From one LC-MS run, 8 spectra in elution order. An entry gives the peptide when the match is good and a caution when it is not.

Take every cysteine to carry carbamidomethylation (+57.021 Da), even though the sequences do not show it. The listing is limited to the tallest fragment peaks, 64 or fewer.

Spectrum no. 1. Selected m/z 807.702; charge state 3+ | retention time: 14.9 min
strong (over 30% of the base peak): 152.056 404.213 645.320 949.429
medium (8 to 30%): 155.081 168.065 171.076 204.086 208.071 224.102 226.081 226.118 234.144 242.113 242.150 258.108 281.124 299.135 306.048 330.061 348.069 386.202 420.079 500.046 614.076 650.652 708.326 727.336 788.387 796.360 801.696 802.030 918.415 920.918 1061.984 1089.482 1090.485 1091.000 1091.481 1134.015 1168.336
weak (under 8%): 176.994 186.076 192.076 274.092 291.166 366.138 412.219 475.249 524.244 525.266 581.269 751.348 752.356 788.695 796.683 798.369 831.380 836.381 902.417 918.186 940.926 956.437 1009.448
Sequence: GPSGPQGP[Oxidation]GGP[Oxidation]P[Oxidation]GP[Oxidation]KGNSGEP[Oxidation]GAP[Oxidation]GSK
How sure: 70%
Alternative assignments: something else (prob. 30%)
Interpreted peaks: 155.08 [b_2], 171.08 [internal-GP[Oxidation]], 224.10 [b_3-H2O], 226.12 [internal-PQ], 234.14 [y_2], 242.11 [b_3], 242.15 [internal-P[Oxidation]K], 258.11 [internal-P[Oxidation]GS], 281.12 [b_4-H2O], 291.17 [y_3], 299.14 [b_4], 386.20 [y_4-H2O], 404.21 [y_4], 412.22 [internal-P[Oxidation]GP[Oxidation]K], 475.25 [y_5], 524.24 [b_6], 525.27 [internal-P[Oxidation]P[Oxidation]GP[Oxidation]K], 581.27 [b_7], 645.32 [y_7], 727.34 [y_24(3+)], 788.70 [y_26(3+)], 798.37 [y_17-H2O(2+)], 801.70 [precursor-H2O(3+)], 802.03 [precursor-NH3(3+)], 831.38 [y_9], 918.42 [y_10], 920.92 [y_20(2+)], 940.93 [y_21-NH3(2+)], 949.43 [y_21(2+)], 1009.45 [b_23(2+)], 1061.98 [y_23(2+)], 1089.48 [y_12], 1090.49 [y_24(2+)], 1091.48 [b_13], 1134.02 [y_25(2+)]

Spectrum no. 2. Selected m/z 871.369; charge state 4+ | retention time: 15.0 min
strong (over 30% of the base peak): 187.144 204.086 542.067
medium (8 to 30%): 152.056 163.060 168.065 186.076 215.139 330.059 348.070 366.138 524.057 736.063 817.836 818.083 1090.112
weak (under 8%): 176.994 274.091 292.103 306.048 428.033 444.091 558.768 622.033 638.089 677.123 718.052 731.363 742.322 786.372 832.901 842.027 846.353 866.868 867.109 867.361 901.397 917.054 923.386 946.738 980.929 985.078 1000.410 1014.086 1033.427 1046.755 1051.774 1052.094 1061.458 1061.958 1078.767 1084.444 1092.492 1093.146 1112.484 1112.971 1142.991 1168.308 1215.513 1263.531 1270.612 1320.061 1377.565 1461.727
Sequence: TLNGGSDAQDGNQPQHN[Deamidated]GESNEDSKDNHEASTK
How sure: 45%
Alternative assignments: TLNGGSDAQDGNQPQHNGESN[Deamidated]EDSKDNHEASTK (prob. 35%); something else (prob. 20%)
These differ only in where the modification sits.
Interpreted peaks (best match): 187.14 [a_2], 215.14 [b_2], 558.77 [y_10(2+)], 742.32 [y_20(3+)], 786.37 [y_7], 817.84 [y_31(4+)], 818.08 [y_31(4+) isotope], 842.03 [y_23(3+)], 866.87 [precursor-H2O(4+)], 867.11 [precursor-NH3(4+)], 867.36 [precursor-NH3(4+) isotope], 901.40 [y_8], 923.39 [y_17-NH3(2+)], 946.74 [y_26(3+)], 985.08 [y_27(3+)], 1000.41 [y_18(2+)], 1014.09 [y_28(3+)], 1052.09 [y_30(3+)], 1090.11 [y_31(3+)], 1112.97 [y_20(2+)], 1320.06 [y_24(2+)]

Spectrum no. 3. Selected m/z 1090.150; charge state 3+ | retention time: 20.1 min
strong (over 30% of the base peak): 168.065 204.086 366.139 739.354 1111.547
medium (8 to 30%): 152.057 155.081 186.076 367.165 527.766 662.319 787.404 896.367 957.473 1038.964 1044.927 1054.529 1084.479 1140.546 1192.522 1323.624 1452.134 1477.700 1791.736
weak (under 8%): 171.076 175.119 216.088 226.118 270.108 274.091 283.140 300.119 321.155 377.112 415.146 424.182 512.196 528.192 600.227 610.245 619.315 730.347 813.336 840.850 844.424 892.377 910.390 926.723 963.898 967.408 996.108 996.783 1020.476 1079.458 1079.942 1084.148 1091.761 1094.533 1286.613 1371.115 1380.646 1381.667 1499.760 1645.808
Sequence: GPAGPP[Oxidation]GGP[Oxidation]GDKGDP[Oxidation]GEDGQPGPDGPP[Oxidation]GPAGTTGQR
How sure: 30%
Alternative assignments: something else (prob. 70%)
Interpreted peaks: 155.08 [b_2], 171.08 [internal-P[Oxidation]G], 175.12 [y_1], 226.12 [b_3], 270.11 [internal-GPD], 283.14 [b_4], 300.12 [internal-P[Oxidation]GE], 415.15 [internal-DP[Oxidation]GE], 424.18 [internal-PGPDG], 527.77 [y_11(2+)], 600.23 [internal-P[Oxidation]GEDGQ], 619.32 [y_6], 662.32 [y_14(2+)], 730.35 [y_16-H2O(2+)], 739.35 [y_16(2+)], 787.40 [y_8], 844.42 [y_9], 892.38 [b_11], 896.37 [b_20(2+)], 957.47 [y_10], 1020.48 [b_12], 1038.96 [y_22(2+)], 1054.53 [y_11], 1079.46 [b_24(2+)], 1084.15 [precursor-H2O(3+)], 1084.48 [precursor-NH3(3+)], 1111.55 [y_12], 1192.52 [b_14], 1323.62 [y_14], 1380.65 [y_15], 1477.70 [y_16], 1791.74 [b_20]

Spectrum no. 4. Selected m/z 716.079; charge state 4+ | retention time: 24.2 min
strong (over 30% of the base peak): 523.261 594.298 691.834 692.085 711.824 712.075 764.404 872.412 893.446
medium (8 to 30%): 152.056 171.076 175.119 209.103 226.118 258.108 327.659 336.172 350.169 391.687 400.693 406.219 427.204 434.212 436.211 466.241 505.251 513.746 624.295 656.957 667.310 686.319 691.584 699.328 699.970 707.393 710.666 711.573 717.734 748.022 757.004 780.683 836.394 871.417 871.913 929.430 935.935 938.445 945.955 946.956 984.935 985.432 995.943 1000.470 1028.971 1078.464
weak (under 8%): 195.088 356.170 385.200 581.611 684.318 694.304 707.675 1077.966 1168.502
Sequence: AGPAHAGHTAPMRPS[Phospho]YSAQEGLAGYQR
How sure: 60%
Alternative assignments: AGPAHAGHTAPMRPSYS[Phospho]AQEGLAGYQR (prob. 35%)
These differ only in where the modification sits.
Interpreted peaks (best match): 175.12 [y_1], 195.09 [internal-GH], 209.10 [internal-AH], 226.12 [b_3], 258.11 [internal-QE], 350.17 [b_8(2+)], 385.20 [internal-PMR], 391.69 [b_9-H2O(2+)], 400.69 [b_9(2+)], 406.22 [a_5], 427.20 [b_10-H2O(2+)], 434.21 [b_5], 436.21 [b_10(2+)], 466.24 [y_3], 505.25 [b_6], 523.26 [y_4], 594.30 [y_5], 656.96 [b_19(3+)], 691.58 [precursor-H3PO4(4+)], 691.83 [precursor-H3PO4(4+) isotope], 692.09 [precursor-H3PO4(4+) 2nd isotope], 699.33 [b_8], 699.97 [b_20(3+)], 711.57 [precursor-H2O(4+)], 711.82 [precursor-NH3(4+)], 712.08 [precursor-NH3(4+) isotope], 764.40 [y_7], 836.39 [b_17-H3PO4(2+)], 871.42 [b_10], 871.91 [b_18-H3PO4(2+)], 872.41 [b_18-H3PO4(2+) isotope], 893.45 [y_8], 935.94 [b_19-H3PO4(2+)], 946.96 [y_17-H3PO4(2+)], 984.94 [b_19(2+)], 985.43 [b_19(2+) isotope], 995.94 [y_17(2+)], 1000.47 [b_20-H3PO4(2+)], 1028.97 [b_21-H3PO4(2+)], 1077.97 [b_21(2+)], 1078.46 [b_21(2+) isotope]

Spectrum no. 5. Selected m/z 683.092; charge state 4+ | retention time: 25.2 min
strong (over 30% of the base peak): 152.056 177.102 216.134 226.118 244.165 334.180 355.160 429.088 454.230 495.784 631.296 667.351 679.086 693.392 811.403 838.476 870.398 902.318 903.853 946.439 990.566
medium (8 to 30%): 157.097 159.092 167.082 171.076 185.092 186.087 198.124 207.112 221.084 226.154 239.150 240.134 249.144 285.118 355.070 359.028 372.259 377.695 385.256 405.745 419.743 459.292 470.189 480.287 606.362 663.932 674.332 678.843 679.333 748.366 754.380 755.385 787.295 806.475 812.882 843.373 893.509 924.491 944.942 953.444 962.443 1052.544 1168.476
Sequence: KQKPQEVPQEN[Deamidated]GMEDPSISFSKPK
How sure: 98%
Matched intensity: 45%
Cleavages seen: 12 of 23
Stretches of unproven order: K1-K3, P4-V7, P8-M13, P23-K24
Interpreted peaks: 226.15 [y_2-H2O], 239.15 [b_2-H2O], 240.13 [b_2-NH3], 244.17 [y_2], 355.16 [internal-PQE], 372.26 [y_3], 385.26 [b_3], 419.74 [b_7(2+)], 454.23 [internal-PQEV], 459.29 [y_4], 470.19 [internal-PQEN[Deamidated]], 495.78 [y_9(2+)], 606.36 [y_5], 631.30 [y_17(3+)], 674.33 [b_12-NH3(2+)], 693.39 [y_6], 748.37 [b_13(2+)], 806.48 [y_7], 812.88 [b_14(2+)], 838.48 [b_7], 870.40 [b_15(2+)], 893.51 [y_8], 946.44 [y_17(2+)], 953.44 [b_17-H2O(2+)], 962.44 [b_17(2+)], 990.57 [y_9]

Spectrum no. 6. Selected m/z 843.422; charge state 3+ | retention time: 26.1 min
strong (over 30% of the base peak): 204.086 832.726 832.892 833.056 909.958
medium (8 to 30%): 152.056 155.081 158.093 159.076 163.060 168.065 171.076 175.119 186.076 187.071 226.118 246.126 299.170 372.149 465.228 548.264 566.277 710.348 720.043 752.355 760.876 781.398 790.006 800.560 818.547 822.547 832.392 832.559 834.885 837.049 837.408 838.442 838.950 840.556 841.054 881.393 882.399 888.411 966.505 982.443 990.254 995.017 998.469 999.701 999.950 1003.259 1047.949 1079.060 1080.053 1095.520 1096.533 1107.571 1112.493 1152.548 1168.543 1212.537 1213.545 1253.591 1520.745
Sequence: GEQGPAGLP[Oxidation]GKPGLTGPP[Oxidation]GNMGPQGPK
How sure: 25%
Alternative assignments: GEQGPAGLP[Oxidation]GKPGLTGPPGNM[Oxidation]GPQGPK (prob. 5%); something else (prob. 70%)
These differ only in where the modification sits.
Interpreted peaks (best match): 159.08 [a_2], 187.07 [b_2], 226.12 [internal-GPA], 299.17 [internal-P[Oxidation]GK], 372.15 [b_4], 548.26 [y_11(2+)], 710.35 [b_8], 752.36 [y_16-NH3(2+)], 760.88 [y_16(2+)], 781.40 [y_25(3+)], 837.41 [precursor-H2O(3+)], 909.96 [y_19(2+)], 966.51 [y_20(2+)], 995.02 [y_21(2+)], 998.47 [y_10], 1079.06 [y_23(2+)], 1095.52 [y_11], 1107.57 [y_24(2+)], 1152.55 [y_12], 1253.59 [y_13], 1520.75 [y_16]

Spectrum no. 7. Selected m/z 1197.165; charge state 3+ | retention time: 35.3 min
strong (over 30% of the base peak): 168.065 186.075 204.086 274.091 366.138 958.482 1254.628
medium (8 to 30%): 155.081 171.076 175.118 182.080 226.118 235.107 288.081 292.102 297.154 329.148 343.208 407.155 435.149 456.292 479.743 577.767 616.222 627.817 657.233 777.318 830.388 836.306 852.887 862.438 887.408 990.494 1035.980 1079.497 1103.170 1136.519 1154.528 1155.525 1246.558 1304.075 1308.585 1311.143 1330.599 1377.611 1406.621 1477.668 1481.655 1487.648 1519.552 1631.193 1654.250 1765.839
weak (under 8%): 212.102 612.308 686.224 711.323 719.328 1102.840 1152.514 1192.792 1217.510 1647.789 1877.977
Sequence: GPQGHQGPAGPPGPPGPPGPPGVS[Phospho]GGGYDFGYDGDFY
How sure: 45%
Alternative assignments: GPQGHQGPAGPPGPPGPPGPPGVSGGGY[Phospho]DFGYDGDFY (prob. 40%)
These differ only in where the modification sits.
Interpreted peaks (best match): 155.08 [b_2], 182.08 [y_1], 329.15 [y_2], 616.22 [y_5], 830.39 [b_9], 836.31 [y_7], 887.41 [b_10], 1079.50 [b_24(2+)], 1136.52 [b_26(2+)], 1246.56 [b_28(2+)], 1304.08 [b_29(2+)], 1377.61 [b_30(2+)], 1487.65 [b_32(2+)], 1631.19 [b_35(2+)]

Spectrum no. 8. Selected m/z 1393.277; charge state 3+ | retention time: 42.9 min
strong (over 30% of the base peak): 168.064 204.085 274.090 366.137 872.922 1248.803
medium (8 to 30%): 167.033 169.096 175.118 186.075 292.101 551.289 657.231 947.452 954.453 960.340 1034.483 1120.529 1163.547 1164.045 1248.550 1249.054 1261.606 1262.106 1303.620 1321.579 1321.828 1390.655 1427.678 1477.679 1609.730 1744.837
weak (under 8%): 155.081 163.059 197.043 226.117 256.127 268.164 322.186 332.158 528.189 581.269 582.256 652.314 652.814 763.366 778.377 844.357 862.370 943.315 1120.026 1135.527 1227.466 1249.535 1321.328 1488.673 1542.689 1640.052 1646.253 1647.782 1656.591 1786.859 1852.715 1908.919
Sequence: QSS[Phospho]ASGYQAPST[Phospho]PSFPVSPAYYPGLSSPATSPSPDSAAFR
How sure: 15%
Alternative assignments: QS[Phospho]SASGYQAPST[Phospho]PSFPVSPAYYPGLSSPATSPSPDSAAFR (prob. 15%); QSSAS[Phospho]GYQAPST[Phospho]PSFPVSPAYYPGLSSPATSPSPDSAAFR (prob. 15%); QSS[Phospho]ASGYQAPS[Phospho]TPSFPVSPAYYPGLSSPATSPSPDSAAFR (prob. 15%); something else (prob. 40%)
These differ only in where the modification sits.
Interpreted peaks (best match): 175.12 [y_1], 256.13 [internal-APS], 268.16 [internal-PGL], 322.19 [y_2], 332.16 [internal-PSF], 551.29 [y_5], 652.31 [y_13(2+)], 652.81 [y_13(2+) isotope], 763.37 [y_7], 862.37 [b_9-H3PO4], 872.92 [y_18(2+)], 943.32 [b_9-NH3], 947.45 [y_9], 954.45 [y_19(2+)], 960.34 [b_9], 1034.48 [y_10], 1120.03 [y_22(2+)], 1120.53 [y_22(2+) isotope], 1135.53 [y_11], 1163.55 [y_23(2+)], 1164.05 [y_23(2+) isotope], 1227.47 [b_12-H3PO4], 1261.61 [y_25(2+)], 1262.11 [y_25(2+) isotope], 1303.62 [y_13], 1390.66 [y_14], 1477.68 [y_15], 1609.73 [y_31(2+)], 1647.78 [y_17], 1656.59 [b_15], 1744.84 [y_18], 1852.72 [b_17]

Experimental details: Enzyme used for proteolysis: trypsin. MS2 fragmentation method: HCD.